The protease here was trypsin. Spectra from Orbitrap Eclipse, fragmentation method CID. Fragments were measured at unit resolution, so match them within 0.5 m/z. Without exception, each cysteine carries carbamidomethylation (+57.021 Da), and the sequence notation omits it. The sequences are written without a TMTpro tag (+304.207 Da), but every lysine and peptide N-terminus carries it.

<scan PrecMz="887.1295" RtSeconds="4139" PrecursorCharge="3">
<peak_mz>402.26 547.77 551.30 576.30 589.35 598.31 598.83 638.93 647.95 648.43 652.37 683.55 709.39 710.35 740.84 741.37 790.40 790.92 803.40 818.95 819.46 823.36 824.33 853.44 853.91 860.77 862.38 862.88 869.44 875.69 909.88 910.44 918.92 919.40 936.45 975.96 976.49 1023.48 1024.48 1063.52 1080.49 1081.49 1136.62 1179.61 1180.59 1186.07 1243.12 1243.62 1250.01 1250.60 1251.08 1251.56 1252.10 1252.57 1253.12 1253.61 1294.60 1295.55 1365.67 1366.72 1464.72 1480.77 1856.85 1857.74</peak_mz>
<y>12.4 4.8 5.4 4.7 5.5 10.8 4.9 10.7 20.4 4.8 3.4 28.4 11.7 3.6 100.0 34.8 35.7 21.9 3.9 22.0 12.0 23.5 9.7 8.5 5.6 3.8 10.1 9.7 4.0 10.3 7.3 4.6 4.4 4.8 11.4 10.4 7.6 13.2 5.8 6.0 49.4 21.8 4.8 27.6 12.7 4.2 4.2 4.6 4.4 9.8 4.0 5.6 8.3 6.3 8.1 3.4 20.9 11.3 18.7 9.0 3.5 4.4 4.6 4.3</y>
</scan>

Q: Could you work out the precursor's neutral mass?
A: 2658.367 Da. Working: subtract the proton mass 1.00728 from the m/z, then multiply by 3.

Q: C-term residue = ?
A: Arginine (R).

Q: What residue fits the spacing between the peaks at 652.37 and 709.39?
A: gap=57.02; residue=glycine (G); residue mass=57.02

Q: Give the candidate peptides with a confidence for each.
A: RVQDGSFTVADVGSLNGTYVNR
Confidence: 99%
Runners-up: none close

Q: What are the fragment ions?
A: b4++ at 402.26 | b7++ at 547.77 | y4 at 551.30 | b8++ at 598.31 | y12-H2O++ or b9-H2O++ at 638.93 | y12++ or b9++ at 647.95 | y5 at 652.37 | y13++ or b10++ at 683.55 | y6 at 709.39 | y6 M+1 at 710.35 | b11++ at 740.84 | b12++ at 790.40 | b4 at 803.40 | b13++ at 818.95 | y7 at 823.36 | y7 M+1 at 824.33 | b14-H2O++ at 853.44 | b14++ at 862.38 | b15-H2O++ at 909.88 | b15++ at 918.92 | y8 at 936.45 | b16++ at 975.96 | y9 at 1023.48 | y9 M+1 at 1024.48 | y10-NH3 at 1063.52 | y10 at 1080.49 | y10 M+1 at 1081.49 | b19++ at 1136.62 | y11 at 1179.61 | y11 M+1 at 1180.59 | b20++ at 1186.07 | b21++ at 1243.62 | y12 or b9 at 1294.60 | y13 or b10 at 1365.67 | y14 at 1464.72 | b11 at 1480.77 | y18 at 1856.85 | y18 M+1 at 1857.74

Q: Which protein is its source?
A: FHA domain-containing protein (KY5_1113c, A0A291Q319), residues 126 to 147.

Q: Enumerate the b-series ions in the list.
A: b4, b7, b8, b11, b12, b13, b14, b15, b16, b19, b20 and b21.

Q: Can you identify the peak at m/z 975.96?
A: The peak at m/z 975.96 comes from b16++, that is, the first 16 residues (RVQDGSFTVADVGSLN), charge 2+.